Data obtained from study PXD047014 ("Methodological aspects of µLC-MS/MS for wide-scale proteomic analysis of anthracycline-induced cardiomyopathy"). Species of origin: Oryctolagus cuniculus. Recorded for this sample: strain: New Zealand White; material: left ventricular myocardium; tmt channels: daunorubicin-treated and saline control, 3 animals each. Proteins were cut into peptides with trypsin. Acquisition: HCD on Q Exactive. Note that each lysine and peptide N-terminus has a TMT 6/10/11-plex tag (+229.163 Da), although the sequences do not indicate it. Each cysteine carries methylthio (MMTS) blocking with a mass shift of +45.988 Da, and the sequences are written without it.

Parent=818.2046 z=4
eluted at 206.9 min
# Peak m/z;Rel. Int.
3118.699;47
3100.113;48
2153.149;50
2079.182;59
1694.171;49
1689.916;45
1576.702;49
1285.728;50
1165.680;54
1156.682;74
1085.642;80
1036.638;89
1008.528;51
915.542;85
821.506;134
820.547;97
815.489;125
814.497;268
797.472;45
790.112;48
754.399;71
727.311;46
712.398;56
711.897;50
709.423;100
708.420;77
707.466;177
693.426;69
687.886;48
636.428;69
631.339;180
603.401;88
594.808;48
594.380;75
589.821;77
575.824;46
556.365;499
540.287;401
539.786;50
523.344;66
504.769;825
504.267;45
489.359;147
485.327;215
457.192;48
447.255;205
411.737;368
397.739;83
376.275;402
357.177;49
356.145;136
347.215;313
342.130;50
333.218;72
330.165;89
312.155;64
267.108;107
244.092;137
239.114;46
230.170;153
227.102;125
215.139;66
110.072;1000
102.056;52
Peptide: AIAAHEADAVTLDAGLVHEAGLTPNNLK - 0.99
Modified residues: only the fixed ones | Molecular formula: C138[13C]8H239N37[15N]2O45 | Error: +2.2 ppm | Share of listed intensity explained: 74% | Bond coverage: 18 of 27 | Measured neutral mass: 3268.789 Da | Residues whose order the peaks leave open: A1-A3, T11-D13, A14-V17, G21-L22, P24-N25
Labelled peaks:
110.072,immonium H
504.769,b8++
556.365,b4
376.275,y1
540.287,b9++
411.737,b6++
347.215,b5++
814.497,y5
485.327,b3
447.255,b7++
631.339,b11-H2O++
230.170,whole tag
489.359,y2
244.092,int(DAG)
267.108,int(HE)
330.165,int(TLD)
603.401,y3
915.542,y6
1085.642,y8
589.821,b10++
1156.682,y9
754.399,b13++
693.426,b5
215.139,int(TL)
312.155,int(TLD-H2O)
712.398,y11++ iso1
102.056,immonium E
1008.528,b8
1285.728,y10
711.897,y11++
357.177,int(ADAV)
687.886,b12-H2O++
239.114,int(HE-CO)
797.472,y5-NH3